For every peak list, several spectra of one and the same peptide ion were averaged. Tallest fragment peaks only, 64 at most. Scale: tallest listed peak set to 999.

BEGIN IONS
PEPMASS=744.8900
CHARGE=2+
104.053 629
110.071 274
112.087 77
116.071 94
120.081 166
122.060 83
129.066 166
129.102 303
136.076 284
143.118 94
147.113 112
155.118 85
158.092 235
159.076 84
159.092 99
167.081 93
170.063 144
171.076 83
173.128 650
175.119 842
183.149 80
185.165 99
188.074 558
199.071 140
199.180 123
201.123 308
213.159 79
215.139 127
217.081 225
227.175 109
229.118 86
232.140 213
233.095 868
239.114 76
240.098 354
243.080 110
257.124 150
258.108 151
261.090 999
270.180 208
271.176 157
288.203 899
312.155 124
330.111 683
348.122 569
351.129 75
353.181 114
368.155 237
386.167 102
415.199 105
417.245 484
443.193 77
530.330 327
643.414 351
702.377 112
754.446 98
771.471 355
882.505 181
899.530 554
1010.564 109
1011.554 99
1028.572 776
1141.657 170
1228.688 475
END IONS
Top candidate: MESIEQQLIELR
Estimated confidence: firm
Other candidates: none found
Chemical formula: C63H109N17O22S
Share of listed intensity explained: 75%
Order not shown by the fragments: M1-E2
Assigned peaks: 104.05: imm M, 112.09: imm R-NH3, 158.09: y(1)-NH3, 173.13: int SI-CO, 175.12: y(1), 199.07: int ES-H2O, 199.18: int LI-CO, 201.12: int SI, 217.08: int ES, 227.18: int LI, 233.10: a(2), 240.10: int EQ-H2O, 243.08: b(2)-H2O, 257.12: int QQ, 258.11: int EQ, 261.09: b(2), 271.18: y(2)-NH3, 288.20: y(2), 330.11: b(3)-H2O, 348.12: b(3), 368.16: int EQQ-H2O, 386.17: int EQQ, 417.25: y(3), 443.19: b(4)-H2O, 530.33: y(4), 643.41: y(5), 754.45: y(6)-NH3, 771.47: y(6), 882.51: y(7)-NH3, 899.53: y(7), 1010.56: y(8)-H2O, 1011.55: y(8)-NH3, 1028.57: y(8), 1141.66: y(9), 1228.69: y(10)

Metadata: The sample material stems from Escherichia coli. Peptide fragmentation: HCD.